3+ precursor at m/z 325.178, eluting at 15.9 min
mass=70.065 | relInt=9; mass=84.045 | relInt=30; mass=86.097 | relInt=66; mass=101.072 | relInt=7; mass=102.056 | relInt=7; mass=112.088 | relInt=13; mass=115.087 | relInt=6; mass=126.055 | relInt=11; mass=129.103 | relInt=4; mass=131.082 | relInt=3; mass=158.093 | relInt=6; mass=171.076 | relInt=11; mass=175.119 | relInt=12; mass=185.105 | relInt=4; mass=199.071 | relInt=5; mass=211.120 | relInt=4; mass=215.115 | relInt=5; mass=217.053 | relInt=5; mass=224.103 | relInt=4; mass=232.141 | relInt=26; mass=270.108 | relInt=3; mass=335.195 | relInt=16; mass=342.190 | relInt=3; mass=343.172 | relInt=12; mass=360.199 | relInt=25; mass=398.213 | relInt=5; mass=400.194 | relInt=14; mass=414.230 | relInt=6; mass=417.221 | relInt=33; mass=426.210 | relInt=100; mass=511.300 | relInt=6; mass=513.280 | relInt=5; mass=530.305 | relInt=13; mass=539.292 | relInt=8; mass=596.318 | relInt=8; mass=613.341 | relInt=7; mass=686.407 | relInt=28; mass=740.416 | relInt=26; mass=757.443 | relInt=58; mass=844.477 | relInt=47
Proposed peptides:
1. ESARLGQGR (prob. 99%)
PTMs: none; Elemental formula: C38H68N16O14; Calculated monoisotopic mass: 972.5101 Da; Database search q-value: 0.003; Protein: Protein KRBA1 (KRBA1, A5PL33); Position in protein: 550-558; Order taken from the database: none
Matched peaks: 84.045 imm. E-H2O | 86.097 imm. L/I | 101.072 imm. Q | 102.056 a1 | 112.088 imm. R-NH3 | 158.093 y1-NH3 | 175.119 y1 | 199.071 b2-H2O | 215.115 y2-NH3 | 232.141 y2 | 270.108 b3-H2O | 335.195 y6-NH3^2+ | 342.190 y3-H2O | 343.172 y3-NH3 | 360.199 y3 | 400.194 y4-NH3 | 414.230 y8-NH3^2+ | 417.221 y4 | 426.210 b4-H2O | 513.280 y5-NH3 | 530.305 y5 | 539.292 b5-H2O | 596.318 b6-H2O | 686.407 y6 | 740.416 y7-NH3 | 757.443 y7 | 844.477 y8

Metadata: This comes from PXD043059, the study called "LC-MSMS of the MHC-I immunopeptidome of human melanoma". The sample was prepared from Homo sapiens. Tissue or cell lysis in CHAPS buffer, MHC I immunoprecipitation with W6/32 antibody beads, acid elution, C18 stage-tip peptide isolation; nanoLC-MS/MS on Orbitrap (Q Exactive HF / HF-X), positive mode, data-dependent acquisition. Sample conditions: extract: MHC class I immunoprecipitated peptides. The peptides were measured without protease digestion.